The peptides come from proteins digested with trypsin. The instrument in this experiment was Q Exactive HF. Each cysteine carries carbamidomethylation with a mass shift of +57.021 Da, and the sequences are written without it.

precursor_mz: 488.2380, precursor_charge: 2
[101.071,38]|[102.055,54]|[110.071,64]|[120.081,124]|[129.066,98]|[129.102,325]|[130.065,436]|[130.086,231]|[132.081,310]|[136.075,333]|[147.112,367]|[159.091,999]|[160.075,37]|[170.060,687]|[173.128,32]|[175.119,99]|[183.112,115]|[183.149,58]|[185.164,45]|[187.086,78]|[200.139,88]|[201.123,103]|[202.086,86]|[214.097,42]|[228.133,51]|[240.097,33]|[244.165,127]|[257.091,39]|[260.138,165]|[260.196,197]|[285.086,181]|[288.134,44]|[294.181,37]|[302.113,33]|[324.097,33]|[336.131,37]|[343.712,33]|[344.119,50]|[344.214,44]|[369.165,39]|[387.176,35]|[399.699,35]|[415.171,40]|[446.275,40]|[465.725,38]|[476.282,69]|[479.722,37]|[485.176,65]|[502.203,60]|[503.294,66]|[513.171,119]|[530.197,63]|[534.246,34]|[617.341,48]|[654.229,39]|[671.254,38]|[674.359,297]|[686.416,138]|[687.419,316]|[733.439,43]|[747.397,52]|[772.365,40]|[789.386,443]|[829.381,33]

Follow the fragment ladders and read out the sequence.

The neutral mass of the precursor (m/z 488.2380, 2+) is 974.461 Da.

y ladder as read from the C-terminus, with water plus a proton (19.018) as the base:
y1 147.112: +128.094 = K
y2 260.196: +113.084 = L/I
y3 446.275: +186.079 = W
y4 503.294: +57.019 = G
y5 617.341: +114.047 = N
y6 674.359: +57.018 = G
y7 789.386: +115.027 = D
MH+ minus the last y ion: 186.08 = W

We read the b series from the N-terminus, starting from a proton (1.007):
b2 302.113: +301.106 = perhaps D + W (order unknown)
b? 530.197: +228.084 = perhaps M + P, or N + N (order unknown)
Delta (MH+ - H2O - last b): 427.26 = an unresolved gap

The match is the peptide WDGNGWIK. Its calculated mass is 974.461 Da. These steps cannot tell L from I.

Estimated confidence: 0.99
Fragment matches: 147.11 [y1]; 260.20 [y2]; 446.28 [y3]; 503.29 [y4]; 617.34 [y5]; 674.36 [y6]; 789.39 [y7]; 302.11 [b2]; 530.20 [b5]; 129.10 [y1-H2O]; 130.09 [y1-NH3]; 772.37 [y7-NH3]; 513.17 [b5-NH3]; 502.20 [a5]; 479.72 [precursor-NH3²⁺]; 344.12 [internal-DGNG]; 415.17 [internal-GNGW]; 159.09 [imm W]